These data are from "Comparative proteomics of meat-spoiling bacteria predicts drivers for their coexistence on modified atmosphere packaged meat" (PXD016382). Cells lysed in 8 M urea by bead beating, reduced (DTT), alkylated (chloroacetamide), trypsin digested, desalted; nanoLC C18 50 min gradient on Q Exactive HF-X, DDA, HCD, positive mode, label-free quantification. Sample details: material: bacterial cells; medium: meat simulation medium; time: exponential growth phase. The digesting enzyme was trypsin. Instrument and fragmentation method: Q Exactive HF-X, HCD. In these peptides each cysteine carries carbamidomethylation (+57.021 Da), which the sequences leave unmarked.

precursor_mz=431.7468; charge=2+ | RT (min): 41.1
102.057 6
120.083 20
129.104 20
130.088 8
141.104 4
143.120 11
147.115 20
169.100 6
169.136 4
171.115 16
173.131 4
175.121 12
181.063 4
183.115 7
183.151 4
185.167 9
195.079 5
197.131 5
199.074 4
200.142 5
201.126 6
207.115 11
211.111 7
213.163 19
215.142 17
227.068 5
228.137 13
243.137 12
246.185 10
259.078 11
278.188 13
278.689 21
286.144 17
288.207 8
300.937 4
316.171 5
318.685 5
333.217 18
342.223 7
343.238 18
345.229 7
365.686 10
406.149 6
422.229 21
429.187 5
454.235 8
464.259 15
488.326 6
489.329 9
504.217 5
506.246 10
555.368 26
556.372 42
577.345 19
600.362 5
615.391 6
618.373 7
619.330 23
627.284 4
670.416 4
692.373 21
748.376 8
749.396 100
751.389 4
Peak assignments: 129.104 -> y1-H2O, 130.088 -> y1-NH3, 143.120 -> a2, 147.115 -> y1, 171.115 -> b2, 246.185 -> y2, 286.144 -> b3, 333.217 -> y3, 464.259 -> y4, 577.345 -> y5, 692.373 -> y6, 749.396 -> y7
ID: IGDIMSVK
Assignment confidence: 99%
Mods: none; Formula: C37H67N9O12S; Monoisotopic mass: 861.4630 Da; Precursor mass error: +18.6 ppm; Explained intensity: 36%; Bond coverage: 7 of 7; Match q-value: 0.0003; From protein: Capsular polysaccharide biosynthesis protein CpsC (RAK27_08230, A0AAW9K8N9); Measured neutral mass: 861.479 Da; Residues whose order the peaks leave open: none